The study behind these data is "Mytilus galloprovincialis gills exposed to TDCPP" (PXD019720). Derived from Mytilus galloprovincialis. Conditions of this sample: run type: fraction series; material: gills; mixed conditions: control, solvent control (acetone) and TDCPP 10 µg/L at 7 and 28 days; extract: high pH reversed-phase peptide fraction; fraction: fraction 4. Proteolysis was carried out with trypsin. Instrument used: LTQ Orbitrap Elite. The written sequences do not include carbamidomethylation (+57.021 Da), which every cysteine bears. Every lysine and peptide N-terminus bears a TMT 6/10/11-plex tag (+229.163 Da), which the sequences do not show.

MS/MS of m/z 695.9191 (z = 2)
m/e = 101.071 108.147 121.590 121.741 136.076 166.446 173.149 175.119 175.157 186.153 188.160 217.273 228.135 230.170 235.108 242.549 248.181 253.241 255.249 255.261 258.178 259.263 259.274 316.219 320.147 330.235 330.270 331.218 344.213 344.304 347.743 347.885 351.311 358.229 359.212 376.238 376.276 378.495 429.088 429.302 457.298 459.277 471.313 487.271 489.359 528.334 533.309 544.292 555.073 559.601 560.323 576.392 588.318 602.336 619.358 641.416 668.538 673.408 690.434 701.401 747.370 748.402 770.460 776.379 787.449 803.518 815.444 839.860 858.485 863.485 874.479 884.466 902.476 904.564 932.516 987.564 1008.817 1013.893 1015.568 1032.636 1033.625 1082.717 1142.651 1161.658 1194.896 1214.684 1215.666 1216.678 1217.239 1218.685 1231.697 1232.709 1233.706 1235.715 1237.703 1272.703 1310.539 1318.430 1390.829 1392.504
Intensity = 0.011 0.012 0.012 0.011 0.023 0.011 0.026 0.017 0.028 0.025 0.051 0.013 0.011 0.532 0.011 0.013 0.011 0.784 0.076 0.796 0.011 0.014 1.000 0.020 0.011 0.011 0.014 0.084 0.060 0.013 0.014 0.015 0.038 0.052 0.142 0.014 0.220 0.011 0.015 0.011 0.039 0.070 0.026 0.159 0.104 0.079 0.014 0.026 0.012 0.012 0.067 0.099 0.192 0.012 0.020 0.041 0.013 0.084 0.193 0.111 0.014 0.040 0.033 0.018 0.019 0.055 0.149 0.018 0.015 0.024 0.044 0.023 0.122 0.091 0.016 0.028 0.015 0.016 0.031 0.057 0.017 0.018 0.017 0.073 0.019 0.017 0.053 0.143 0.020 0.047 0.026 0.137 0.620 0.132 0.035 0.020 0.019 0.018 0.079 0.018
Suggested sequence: EQTINSLK [0.99]
Mods: only the fixed ones | Formula: C55[13C]8H109N13[15N]2O19 | Error: +0.2 ppm | Share of listed intensity explained: 34% | Cleavages seen: 7 of 7 | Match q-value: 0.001 | Organism: Mytilus galloprovincialis | Stretches of unproven order: none
Assignments:
* 376.28 = y1
* 489.36 = y2
* 576.39 = y3
* 690.43 = y4
* 803.52 = y5
* 904.56 = y6
* 359.21 = b1
* 487.27 = b2
* 588.32 = b3
* 701.40 = b4
* 815.44 = b5
* 902.48 = b6
* 1015.57 = b7
* 673.41 = y4-NH3
* 884.47 = b6-H2O
* 331.22 = a1
* 459.28 = a2
* 560.32 = a3
* 787.45 = a5
* 874.48 = a6
* 987.56 = a7
* 1390.83 = precursor
* 101.07 = Imm-Q
* 230.17 = whole tag